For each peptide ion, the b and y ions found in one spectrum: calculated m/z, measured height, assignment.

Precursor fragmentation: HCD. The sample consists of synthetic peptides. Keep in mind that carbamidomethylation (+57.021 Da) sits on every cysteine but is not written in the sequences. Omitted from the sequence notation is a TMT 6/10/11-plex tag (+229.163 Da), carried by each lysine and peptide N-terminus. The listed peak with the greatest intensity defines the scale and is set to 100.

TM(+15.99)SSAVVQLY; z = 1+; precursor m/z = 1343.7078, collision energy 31
(331.218, 17) = b1
(423.224, 2) = y3
(478.253, 12) = b2
(565.285, 8) = b3
(652.317, 24) = b4
(723.354, 75) = b5
(822.423, 100) = b6
(921.491, 73) = b7
(1049.550, 66) = b8
(1162.634, 25) = b9

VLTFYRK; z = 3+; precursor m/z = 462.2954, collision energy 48
(329.239, 100) = b1
(376.276, 58) = y1
(421.758, 2) = y4^2
(442.323, 68) = b2
(472.282, 2) = y5^2
(505.305, 3) = b6^2
(528.824, 5) = y6^2
(543.370, 49) = b3
(690.439, 8) = b4
(943.556, 2) = y5
(1056.640, 4) = y6

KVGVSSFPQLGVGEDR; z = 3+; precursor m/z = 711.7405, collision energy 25
(175.119, 25) = y1
(290.146, 19) = y2
(294.218, 6) = b1^2
(343.752, 7) = b2^2
(372.263, 6) = b3^2
(421.797, 22) = b4^2
(465.313, 18) = b5^2
(476.210, 7) = y4
(485.751, 43) = y9^2
(508.829, 32) = b6^2
(559.285, 5) = y10^2
(575.278, 4) = y5
(582.363, 100) = b7^2
(630.889, 3) = b8^2
(632.300, 21) = y6
(694.919, 28) = b9^2
(745.384, 13) = y7
(751.461, 28) = b10^2
(779.971, 17) = b11^2
(829.506, 13) = b12^2
(842.586, 3) = b4
(858.016, 3) = b13^2
(873.442, 7) = y8
(922.538, 29) = b14^2
(929.618, 2) = b5
(970.495, 71) = y9
(980.051, 36) = b15^2
(1016.650, 6) = b6
(1117.564, 8) = y10
(1163.719, 24) = b7
(1204.596, 7) = y11
(1291.628, 12) = y12
(1447.718, 4) = y14

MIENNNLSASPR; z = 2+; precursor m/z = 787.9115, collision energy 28
(175.119, 39) = y1
(272.172, 22) = y2
(359.204, 18) = y3
(361.211, 100) = b1
(430.241, 15) = y4
(474.295, 42) = b2
(517.273, 16) = y5
(603.337, 48) = b3
(630.357, 15) = y6
(717.380, 23) = b4
(744.400, 18) = y7
(831.423, 24) = b5
(858.443, 17) = y8
(945.466, 30) = b6
(972.486, 44) = y9
(1058.550, 17) = b7
(1101.528, 37) = y10
(1214.612, 64) = y11

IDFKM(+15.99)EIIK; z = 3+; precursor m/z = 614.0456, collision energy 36
(343.254, 33) = b1
(376.276, 48) = y1
(458.281, 100) = b2
(481.807, 29) = b4^2
(489.360, 43) = y2
(555.325, 5) = b5^2
(602.444, 33) = y3
(605.350, 10) = b3
(618.393, 5) = y6^2
(619.846, 19) = b6^2
(676.388, 14) = b7^2
(691.928, 33) = y7^2
(732.930, 10) = b8^2
(749.441, 19) = y8^2
(1464.854, 14) = b8

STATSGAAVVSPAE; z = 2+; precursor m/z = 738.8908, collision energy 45
(148.060, 16) = y1
(219.098, 34) = y2
(316.150, 53) = y3
(317.202, 15) = b1
(403.182, 10) = y4
(418.250, 20) = b2
(489.287, 34) = b3
(590.335, 28) = b4
(677.367, 15) = b5
(734.388, 74) = b6
(805.425, 100) = b7
(876.462, 77) = b8
(975.531, 16) = b9

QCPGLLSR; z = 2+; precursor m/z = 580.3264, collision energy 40
(175.119, 100) = y1
(262.151, 19) = y2
(358.229, 69) = b1
(488.319, 5) = y4
(518.259, 83) = b2
(545.341, 7) = y5
(642.393, 53) = y6
(672.334, 85) = b4
(785.418, 88) = b5
(802.424, 41) = y7
(898.502, 16) = b6

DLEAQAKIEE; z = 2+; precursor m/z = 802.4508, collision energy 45
(345.197, 100) = b1
(458.281, 21) = b2
(587.324, 42) = b3
(607.861, 4) = b7^2
(658.361, 18) = b4
(747.445, 3) = y4
(786.419, 19) = b5
(818.482, 2) = y5
(857.457, 7) = b6
(1017.578, 1) = y7